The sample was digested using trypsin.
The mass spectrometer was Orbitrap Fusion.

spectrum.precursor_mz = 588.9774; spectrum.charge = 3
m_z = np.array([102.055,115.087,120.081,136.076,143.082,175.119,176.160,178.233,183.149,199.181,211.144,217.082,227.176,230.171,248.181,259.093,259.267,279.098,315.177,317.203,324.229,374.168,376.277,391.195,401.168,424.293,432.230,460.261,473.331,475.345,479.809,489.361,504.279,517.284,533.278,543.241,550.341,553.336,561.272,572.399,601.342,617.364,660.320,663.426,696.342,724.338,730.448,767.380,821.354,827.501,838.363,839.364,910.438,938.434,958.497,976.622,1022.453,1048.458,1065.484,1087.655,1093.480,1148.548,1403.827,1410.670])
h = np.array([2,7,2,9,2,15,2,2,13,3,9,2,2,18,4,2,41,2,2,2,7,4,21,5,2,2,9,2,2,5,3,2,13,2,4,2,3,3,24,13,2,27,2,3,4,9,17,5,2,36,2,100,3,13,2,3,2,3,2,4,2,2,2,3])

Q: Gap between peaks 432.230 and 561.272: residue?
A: Difference 129.042, in line with glutamate (E) (residue mass 129.043).

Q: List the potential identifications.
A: [TMT6plex]-SDEYDVPLLITDR (secure, 99%)

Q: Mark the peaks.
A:
mz,ion
175.12,y1
391.20,y3
504.28,y4
617.36,y5
730.45,y6
827.50,y7
317.20,b1
432.23,b2
561.27,b3
724.34,b4
839.36,b5
938.43,b6
374.17,y3-NH3
821.35,b5-H2O
533.28,a3
696.34,a4
910.44,a6
183.15,int PL-CO
199.18,int LL-CO
211.14,int PL
217.08,int TD
227.18,int LL
279.10,int YD
324.23,int PLL
102.06,imm E
136.08,imm Y
230.17,intact tag

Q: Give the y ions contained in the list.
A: y1, y3, y4, y5, y6 and y7.

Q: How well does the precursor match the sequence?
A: The error is -2.3 ppm, given a calculated m/z of 588.9788.

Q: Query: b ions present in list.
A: b1, b2, b3, b4, b5 and b6.

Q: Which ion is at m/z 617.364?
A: The signal at m/z 617.364 corresponds to y5, namely the last 5 residues (LITDR), charge 1+.